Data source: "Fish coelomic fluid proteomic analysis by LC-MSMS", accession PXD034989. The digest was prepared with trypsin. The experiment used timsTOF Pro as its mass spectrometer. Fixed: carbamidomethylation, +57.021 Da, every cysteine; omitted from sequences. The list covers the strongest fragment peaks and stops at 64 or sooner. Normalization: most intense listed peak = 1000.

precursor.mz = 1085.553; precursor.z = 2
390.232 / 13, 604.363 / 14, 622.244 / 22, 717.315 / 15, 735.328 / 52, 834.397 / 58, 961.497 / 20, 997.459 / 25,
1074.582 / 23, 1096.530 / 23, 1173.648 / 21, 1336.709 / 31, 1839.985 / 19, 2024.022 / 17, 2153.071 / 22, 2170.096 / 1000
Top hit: SGGEYQLVYVLNQDTIKDK (near certain, 99%)
PTMs: none
Chemical formula: C96H152N24O33
Theoretical neutral mass: 2169.0954 Da
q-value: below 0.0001
Measured neutral mass: 2169.091 Da
Order taken from the database: S1-E4, Y5-Q6, N12-D14, T15-I16, K17-D18
Peak labels:
390.23: y3+
604.36: y5+
622.24: b6+
717.32: b7-H2O+
735.33: b7+
834.40: b8+
961.50: y8+
997.46: b9+
1074.58: y9+
1096.53: b10+
1173.65: y10+
1336.71: y11+
1839.99: y15+
2024.02: b18+
2170.10: parent+